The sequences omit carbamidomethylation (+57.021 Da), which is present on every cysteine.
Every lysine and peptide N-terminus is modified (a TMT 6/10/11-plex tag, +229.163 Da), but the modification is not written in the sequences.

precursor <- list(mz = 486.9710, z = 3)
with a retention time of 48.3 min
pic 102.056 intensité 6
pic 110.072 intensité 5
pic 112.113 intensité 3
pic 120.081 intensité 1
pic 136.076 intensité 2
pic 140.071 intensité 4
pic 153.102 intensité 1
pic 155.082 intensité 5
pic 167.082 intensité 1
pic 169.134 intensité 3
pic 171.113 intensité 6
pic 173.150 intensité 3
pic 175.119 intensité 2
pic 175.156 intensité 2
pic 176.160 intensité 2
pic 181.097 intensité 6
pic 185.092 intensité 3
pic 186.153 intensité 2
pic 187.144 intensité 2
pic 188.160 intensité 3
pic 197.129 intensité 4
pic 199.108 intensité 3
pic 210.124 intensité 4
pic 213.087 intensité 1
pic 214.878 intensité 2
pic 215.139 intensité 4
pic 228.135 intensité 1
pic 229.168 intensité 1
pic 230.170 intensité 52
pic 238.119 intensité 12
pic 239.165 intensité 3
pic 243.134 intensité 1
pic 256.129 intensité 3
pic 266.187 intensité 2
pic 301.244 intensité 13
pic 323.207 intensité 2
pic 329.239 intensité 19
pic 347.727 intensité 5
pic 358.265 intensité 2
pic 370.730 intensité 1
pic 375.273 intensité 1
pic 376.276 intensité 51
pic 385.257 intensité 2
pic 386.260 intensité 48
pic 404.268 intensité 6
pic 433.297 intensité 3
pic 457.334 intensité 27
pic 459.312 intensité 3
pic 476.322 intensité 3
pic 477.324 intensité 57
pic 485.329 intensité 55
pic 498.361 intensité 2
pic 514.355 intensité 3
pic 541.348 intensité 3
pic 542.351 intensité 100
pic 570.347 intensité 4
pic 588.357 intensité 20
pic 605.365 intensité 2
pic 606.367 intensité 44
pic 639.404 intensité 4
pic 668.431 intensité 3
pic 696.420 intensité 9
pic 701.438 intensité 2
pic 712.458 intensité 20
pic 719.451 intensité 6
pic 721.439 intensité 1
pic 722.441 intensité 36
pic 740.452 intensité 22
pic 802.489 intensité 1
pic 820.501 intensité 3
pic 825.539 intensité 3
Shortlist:
1. VGVGPTIETK [99%]
Calculated mass: 1457.8859 Da | Intensity explained: 87% | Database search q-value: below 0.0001 | Protein's organism: Mus musculus | Neutral mass: 1457.891 Da | Order not fixed by the main ion series: none
Annotation: 542.351 = b(4)+, 477.324 = y(2)+, 485.329 = b(3)+, 230.170 = whole tag, 376.276 = y(1)+, 386.260 = b(2)+, 606.367 = y(3)+, 722.441 = b(6)-H2O+, 457.334 = a(3)+, 740.452 = b(6)+, 588.357 = y(3)-H2O+, 712.458 = a(6)+, 329.239 = b(1)+, 301.244 = a(1)+, 238.119 = GPT-H2O internal, 181.097 = PT-H2O internal, 719.451 = y(4)+, 102.056 = immonium E, 171.113 = PT-CO internal, 155.082 = GP internal, 197.129 = TI-H2O internal, 639.404 = b(5)+, 215.139 = TI internal, 459.312 = y(2)-H2O+, 514.355 = a(4)+, 256.129 = GPT internal, 199.108 = PT internal, 820.501 = y(5)+, 239.165 = y(2)++, 358.265 = a(2)+, 701.438 = y(4)-H2O+, 187.144 = TI-CO internal, 802.489 = y(5)-H2O+, 243.134 = IE internal

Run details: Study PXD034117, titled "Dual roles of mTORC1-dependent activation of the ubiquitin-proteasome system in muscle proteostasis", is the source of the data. The sample derives from Mus musculus. Recorded for this sample: material: skeletal muscle. Proteolysis: trypsin. The measurements were made on Q Exactive HF.